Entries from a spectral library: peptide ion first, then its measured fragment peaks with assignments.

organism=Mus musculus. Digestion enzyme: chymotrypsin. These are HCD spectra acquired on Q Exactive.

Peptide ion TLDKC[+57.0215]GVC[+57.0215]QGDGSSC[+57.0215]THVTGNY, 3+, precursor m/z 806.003
133.043 10 C(cam) immonium
136.076 48 Y immonium
165.054 9
182.081 19 y1
187.144 100 a2
215.139 25 b2
226.118 6
244.129 10 internal-DK
289.097 10 internal-C[+57.0215]Q
290.114 6
296.123 7 y2
317.128 9 internal-C[+57.0215]GV
330.165 8 b3
560.250 15 b10^2+
618.292 8 b5
690.320 8 y6
720.280 6
729.296 8
774.382 30 b7
848.338 10
901.346 7
932.373 7 b17^2+
934.407 11 b8
945.373 6
951.399 8 y8
1002.396 15
1003.386 8
1011.394 10
1020.390 15
1038.430 15 y9
1092.929 6 y20-17^2+
1101.436 14 y20^2+
1117.963 10 b21^2+
1118.457 25
1125.463 8 y10
1174.448 6
1182.483 18 y11
1234.515 8 b11
1297.513 8 y12
1354.533 20 y13
Confidence: 0.99

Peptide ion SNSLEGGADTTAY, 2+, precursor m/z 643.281
136.076 45 Y immonium
165.054 46
173.092 10 internal-TA
182.081 100 y1
185.055 6 b2-17
188.070 10
201.123 6 internal-SL
202.082 30 b2
205.096 6
226.119 6
253.118 29 y2
271.103 28 b3-18
282.108 7
289.114 25 b3
300.120 6
301.114 7 internal-GGAD
356.193 6
357.176 12 internal-LEGG
371.156 8
384.190 12 b4-18
385.174 6 b4-17
412.147 6
430.156 6
490.213 6
490.708 6
499.215 9
513.231 7 b5-18
514.219 6 b5-17
531.240 8 b5
538.228 6
556.239 7
596.238 6
681.294 5
685.288 6
698.313 6 b8-18
716.318 6 b8
814.342 6
831.352 8 b9
997.431 9
1015.431 6 b11-18
Confidence: 0.99

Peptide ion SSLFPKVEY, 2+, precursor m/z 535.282
130.065 9
136.075 22 Y immonium
147.076 8 a2
165.054 8
175.071 9 b2
180.608 5
182.080 28 y1
188.070 12
211.551 5
215.141 6
226.155 44 internal-PK
226.173 6
229.155 39
233.165 10
256.163 7
270.145 39 b3-18
272.343 6
288.155 13 b3
293.110 7 y2-18
325.223 31 internal-PKV
373.225 8 internal-FPK
454.266 14 internal-PKVE
472.290 11 internal-FPKV
601.334 8
635.342 100 y5
782.406 35 y6
Confidence: 0.99